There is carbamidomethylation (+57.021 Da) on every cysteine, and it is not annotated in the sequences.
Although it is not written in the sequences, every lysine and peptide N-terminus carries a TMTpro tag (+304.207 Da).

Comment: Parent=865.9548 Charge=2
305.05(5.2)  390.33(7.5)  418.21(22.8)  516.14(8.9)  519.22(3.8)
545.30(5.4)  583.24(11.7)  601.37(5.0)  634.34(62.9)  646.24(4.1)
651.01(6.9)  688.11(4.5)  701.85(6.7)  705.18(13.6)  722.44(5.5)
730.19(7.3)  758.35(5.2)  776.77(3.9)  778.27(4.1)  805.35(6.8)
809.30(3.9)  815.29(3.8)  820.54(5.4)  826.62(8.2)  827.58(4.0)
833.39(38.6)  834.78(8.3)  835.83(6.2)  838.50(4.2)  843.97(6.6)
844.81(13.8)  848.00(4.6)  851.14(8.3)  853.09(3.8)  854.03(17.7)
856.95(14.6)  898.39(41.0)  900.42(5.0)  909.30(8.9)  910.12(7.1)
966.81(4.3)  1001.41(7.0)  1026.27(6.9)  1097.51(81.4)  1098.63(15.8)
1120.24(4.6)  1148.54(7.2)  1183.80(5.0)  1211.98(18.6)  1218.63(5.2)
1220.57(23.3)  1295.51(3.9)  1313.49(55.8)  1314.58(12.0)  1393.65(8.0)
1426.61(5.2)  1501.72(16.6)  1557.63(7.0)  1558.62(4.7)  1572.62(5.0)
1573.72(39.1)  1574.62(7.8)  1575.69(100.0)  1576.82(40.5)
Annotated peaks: 583.24 -> y5, 730.19 -> y6, 898.39 -> y8, 1097.51 -> y10, 1313.49 -> y12, 418.21 -> b1, 519.22 -> b2, 634.34 -> b3, 705.18 -> b4, 833.39 -> b5, 1001.41 -> b7, 1148.54 -> b8, 1393.65 -> b11, 1295.51 -> y12-H2O, 815.29 -> b5-H2O, 390.33 -> a1, 805.35 -> a5, 856.95 -> parent-H2O^2+, 1098.63 -> y10 13C, 1314.58 -> y12 13C
Best match: ITDAQPAFTGSYR
Estimated probability: 99%
Elemental formula: C71[13C]7H120N18[15N]2O24
Calculated mass: 1729.8960 Da
Precursor error: -0.5 ppm
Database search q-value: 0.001
Taxon: Homo sapiens
Specificity: one end was not made by the enzyme
Order not shown by the fragments: P6-A7, T9-S11, Y12-R13

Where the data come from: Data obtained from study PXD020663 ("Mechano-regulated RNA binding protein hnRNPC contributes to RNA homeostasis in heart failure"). The sample originates from Homo sapiens. Protease: trypsin. Peptides were fragmented with CID and the spectra were recorded on Orbitrap Fusion Lumos. Low-resolution MS/MS; allow 0.5 m/z on fragment masses.